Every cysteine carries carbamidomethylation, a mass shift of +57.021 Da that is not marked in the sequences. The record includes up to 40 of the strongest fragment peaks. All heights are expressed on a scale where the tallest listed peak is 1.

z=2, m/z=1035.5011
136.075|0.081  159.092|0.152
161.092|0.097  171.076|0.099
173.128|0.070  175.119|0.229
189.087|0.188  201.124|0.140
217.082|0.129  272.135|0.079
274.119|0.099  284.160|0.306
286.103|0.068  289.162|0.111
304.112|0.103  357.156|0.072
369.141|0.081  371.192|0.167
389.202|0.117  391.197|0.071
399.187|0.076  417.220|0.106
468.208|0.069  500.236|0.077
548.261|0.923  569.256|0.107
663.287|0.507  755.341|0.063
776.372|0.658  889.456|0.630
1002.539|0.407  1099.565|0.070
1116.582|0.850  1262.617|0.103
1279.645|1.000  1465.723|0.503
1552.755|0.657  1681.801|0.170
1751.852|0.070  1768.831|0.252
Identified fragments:
- y1+, 175.119
- y2+, 289.162
- y3+, 417.220
- y4+, 548.261
- y5+, 663.287
- y6+, 776.372
- y7+, 889.456
- y8+, 1002.539
- y9+, 1116.582
- y10+, 1279.645
- y11+, 1465.723
- y12+, 1552.755
- y13+, 1681.801
- y14+, 1768.831
- b2+, 189.087
- b4+, 389.202
- y2-NH3+, 272.135
- y9-NH3+, 1099.565
- y10-NH3+, 1262.617
- b2-H2O+, 171.076
- b3-H2O+, 284.160
- b4-H2O+, 371.192
- b5-H2O+, 500.236
- a2+, 161.092
- int SL-CO, 173.128
- int SL, 201.124
- int SE, 217.082
- int SW, 274.119
- int SES-H2O, 286.103
- int SES, 304.112
- int YNL, 391.197
- immonium Y, 136.075
- immonium W, 159.092
Top candidate: TSLSESWYNLLLDMQNR (prob. 99%)
Modifications: none | Formula: C90H140N24O30S | Calculated mass: 2068.9888 Da | Precursor error: -0.6 ppm | Intensity explained: 94% | From protein: DNA damage-binding protein 1 (DDB1, Q16531) | Protein positions: 1041-1057 | Precursor neutral mass: 2068.988 Da | Residues whose order the peaks leave open: T1-S2

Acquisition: Organism: Homo sapiens. Conditions of this sample: clinical group: histologically normal; time: adult; material: monocytes; extract: basic reversed-phase peptide fractionation; method: basic reversed-phase fractionation, LTQ Orbitrap Elite; fraction: 05. Peptides were fragmented with HCD.